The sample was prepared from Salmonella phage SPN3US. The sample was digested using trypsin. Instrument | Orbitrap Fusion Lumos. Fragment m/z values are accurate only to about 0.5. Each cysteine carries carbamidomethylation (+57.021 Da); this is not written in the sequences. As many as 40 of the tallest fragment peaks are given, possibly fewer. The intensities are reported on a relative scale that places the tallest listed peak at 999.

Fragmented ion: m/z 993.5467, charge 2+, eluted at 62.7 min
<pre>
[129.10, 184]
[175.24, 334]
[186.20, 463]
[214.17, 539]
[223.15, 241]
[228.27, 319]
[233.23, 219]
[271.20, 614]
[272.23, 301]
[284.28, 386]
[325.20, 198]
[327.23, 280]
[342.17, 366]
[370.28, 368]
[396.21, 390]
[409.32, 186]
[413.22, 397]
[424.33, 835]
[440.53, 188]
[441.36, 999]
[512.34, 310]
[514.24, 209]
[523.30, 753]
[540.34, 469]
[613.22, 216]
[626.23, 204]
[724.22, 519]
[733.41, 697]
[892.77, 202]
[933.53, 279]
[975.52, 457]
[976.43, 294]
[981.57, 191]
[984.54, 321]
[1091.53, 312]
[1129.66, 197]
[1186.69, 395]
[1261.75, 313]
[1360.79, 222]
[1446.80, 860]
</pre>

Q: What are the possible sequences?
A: NVGVAVPYGPVTVPVQHPR (99%)

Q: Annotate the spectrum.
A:
| m/z | ion |
|---|---|
| 175.24 | y1 |
| 186.20 | a2 |
| 214.17 | b2 |
| 271.20 | b3 |
| 272.23 | y2 |
| 370.28 | b4 |
| 409.32 | y3 |
| 424.33 | b5-NH3 |
| 441.36 | b5 |
| 512.34 | a6 |
| 523.30 | b6-NH3 |
| 540.34 | b6 |
| 724.22 | y13++ |
| 733.41 | y6 |
| 933.53 | y8 |
| 984.54 | prec-H2O++ |
| 1129.66 | y10 |
| 1186.69 | y11 |
| 1446.80 | y13 |

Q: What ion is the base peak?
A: That's b5 at m/z 441.36, in other words the first 5 residues (NVGVA), charge 1+.

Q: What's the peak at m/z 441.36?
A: At m/z 441.36: b5, corresponding to the first 5 residues (NVGVA), charge 1+.

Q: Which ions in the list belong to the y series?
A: y1, y2, y3, y6, y8, y10, y11 and y13.